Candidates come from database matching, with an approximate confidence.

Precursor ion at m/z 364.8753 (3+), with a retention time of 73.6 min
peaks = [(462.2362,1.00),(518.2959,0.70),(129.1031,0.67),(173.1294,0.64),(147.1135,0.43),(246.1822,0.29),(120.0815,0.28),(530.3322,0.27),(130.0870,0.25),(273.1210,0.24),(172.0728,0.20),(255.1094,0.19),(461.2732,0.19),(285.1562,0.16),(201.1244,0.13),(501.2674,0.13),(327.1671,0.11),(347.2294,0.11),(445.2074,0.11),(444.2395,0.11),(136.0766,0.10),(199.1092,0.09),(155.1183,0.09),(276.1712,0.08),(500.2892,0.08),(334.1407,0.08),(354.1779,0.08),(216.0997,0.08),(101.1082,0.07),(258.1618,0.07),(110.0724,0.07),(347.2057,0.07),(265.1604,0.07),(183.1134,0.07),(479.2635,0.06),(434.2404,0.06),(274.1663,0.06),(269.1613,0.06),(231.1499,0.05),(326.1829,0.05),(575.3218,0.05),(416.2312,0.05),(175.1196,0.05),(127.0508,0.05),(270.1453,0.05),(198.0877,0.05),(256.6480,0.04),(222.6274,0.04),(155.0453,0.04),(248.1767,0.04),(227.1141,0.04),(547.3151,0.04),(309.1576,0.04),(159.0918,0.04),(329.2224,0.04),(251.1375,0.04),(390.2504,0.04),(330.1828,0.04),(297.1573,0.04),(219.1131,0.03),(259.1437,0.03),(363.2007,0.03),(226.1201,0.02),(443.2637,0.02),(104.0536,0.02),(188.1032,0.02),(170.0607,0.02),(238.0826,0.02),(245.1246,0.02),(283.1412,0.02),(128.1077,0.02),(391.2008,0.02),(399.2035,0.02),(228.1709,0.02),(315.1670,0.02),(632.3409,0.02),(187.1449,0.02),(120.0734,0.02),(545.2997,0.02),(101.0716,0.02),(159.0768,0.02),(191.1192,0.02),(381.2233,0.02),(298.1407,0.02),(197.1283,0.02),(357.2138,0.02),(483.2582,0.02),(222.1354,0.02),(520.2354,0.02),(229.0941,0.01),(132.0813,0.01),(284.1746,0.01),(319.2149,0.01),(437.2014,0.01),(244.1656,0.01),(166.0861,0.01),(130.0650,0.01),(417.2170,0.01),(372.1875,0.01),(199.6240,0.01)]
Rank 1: KFADIGNTVK, 0.99
Molecular formula: C49H81N13O15
Calculated monoisotopic mass: 1091.5975 Da
Mass error: +6.0 ppm
Matched intensity: 75%
Cleavages seen: 8 of 9
Protein: Uridine 5'-monophosphate synthase (UMPS, P11172)
Precursor neutral mass: 1091.604 Da
Order not fixed by the main ion series: K1-F2
Fragment ions:
ion	m/z
a1	101.1082
F immonium	120.0815
y1-18	129.1031
y1-17	130.0870
y1	147.1135
int. GN	172.0728
int. TV-28	173.1294
int. TV-18	183.1134
int. NT-28	188.1032
int. FA-28	191.1192
int. NT-18	198.0877
int. TV	201.1244
int. NT	216.0997
int. FA	219.1131
y4-18^2	222.1354
y4-17^2	222.6274
y2-18	228.1709
y2	246.1822
a2	248.1767
y5-17^2	251.1375
int. GNT-18	255.1094
b2-18	258.1618
b2-17	259.1437
int. GNT	273.1210
b2	276.1712
int. IGN	285.1562
int. NTV-18	297.1573
int. NTV	315.1670
a3	319.2149
y3-18	329.2224
b3-17	330.1828
int. FAD	334.1407
b3	347.2057
y3	347.2294
int. GNTV	372.1875
a4	434.2404
y4-18	443.2637
b4-17	445.2074
y4	461.2732
b4	462.2362
y5-18	500.2892
y5-17	501.2674
y5	518.2959
b5	575.3218
b6	632.3409

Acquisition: Organism(s): Homo sapiens. Conditions of this sample: material: cell line; strain: TYKNU. Cleaved with trypsin. Tandem mass spectra were obtained by HCD.